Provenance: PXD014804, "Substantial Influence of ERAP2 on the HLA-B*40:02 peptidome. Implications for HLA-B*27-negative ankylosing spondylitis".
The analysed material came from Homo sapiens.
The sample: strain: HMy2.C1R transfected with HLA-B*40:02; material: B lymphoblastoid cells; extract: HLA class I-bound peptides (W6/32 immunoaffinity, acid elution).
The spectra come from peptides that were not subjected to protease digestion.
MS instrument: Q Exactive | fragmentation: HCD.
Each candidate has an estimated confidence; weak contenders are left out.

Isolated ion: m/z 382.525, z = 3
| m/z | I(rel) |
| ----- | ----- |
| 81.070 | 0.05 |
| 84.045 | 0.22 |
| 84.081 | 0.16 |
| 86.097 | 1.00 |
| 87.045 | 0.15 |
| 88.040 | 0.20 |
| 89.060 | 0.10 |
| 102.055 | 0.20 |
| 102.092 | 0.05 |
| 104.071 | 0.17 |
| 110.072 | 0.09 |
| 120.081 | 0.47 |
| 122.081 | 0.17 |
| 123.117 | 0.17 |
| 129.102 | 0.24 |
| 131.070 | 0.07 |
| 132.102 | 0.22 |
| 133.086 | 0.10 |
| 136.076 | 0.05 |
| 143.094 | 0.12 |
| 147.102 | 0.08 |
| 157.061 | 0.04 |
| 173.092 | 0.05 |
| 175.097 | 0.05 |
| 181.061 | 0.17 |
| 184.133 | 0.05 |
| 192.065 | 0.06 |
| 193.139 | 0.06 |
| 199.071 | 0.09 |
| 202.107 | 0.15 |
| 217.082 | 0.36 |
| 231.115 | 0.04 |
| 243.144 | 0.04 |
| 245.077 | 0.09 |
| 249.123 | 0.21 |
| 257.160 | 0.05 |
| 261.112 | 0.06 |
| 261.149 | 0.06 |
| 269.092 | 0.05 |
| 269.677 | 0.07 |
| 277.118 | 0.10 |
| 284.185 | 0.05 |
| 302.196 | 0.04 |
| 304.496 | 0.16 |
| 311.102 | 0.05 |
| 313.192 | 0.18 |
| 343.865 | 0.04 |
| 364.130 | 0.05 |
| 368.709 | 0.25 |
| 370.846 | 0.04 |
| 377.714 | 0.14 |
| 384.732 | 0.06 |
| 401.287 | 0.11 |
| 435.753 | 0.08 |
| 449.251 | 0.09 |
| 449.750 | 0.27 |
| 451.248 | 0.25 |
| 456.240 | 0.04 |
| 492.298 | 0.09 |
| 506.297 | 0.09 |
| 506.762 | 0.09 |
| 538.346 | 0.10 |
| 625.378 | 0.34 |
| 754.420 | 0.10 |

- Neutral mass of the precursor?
  1144.553 Da, the result of (m/z minus 1.00728) times 3.

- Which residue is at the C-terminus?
  Residue: leucine or isoleucine (L/I).

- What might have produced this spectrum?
  * DEFESHRIL	0.99

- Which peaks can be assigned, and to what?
  132.102 is y1 | 401.287 is y3 | 538.346 is y4 | 269.677 is y4++ | 625.378 is y5 | 313.192 is y5++ | 754.420 is y6 | 377.714 is y6++ | 451.248 is y7++ | 245.077 is b2 | 368.709 is y6-H2O++ | 506.762 is y8-H2O++ | 88.040 is a1 | 217.082 is a2 | 249.123 is internal EF-CO | 277.118 is internal EF | 84.045 is Imm-E-H2O | 86.097 is Imm-L/I | 102.055 is Imm-E | 110.072 is Imm-H | 120.081 is Imm-F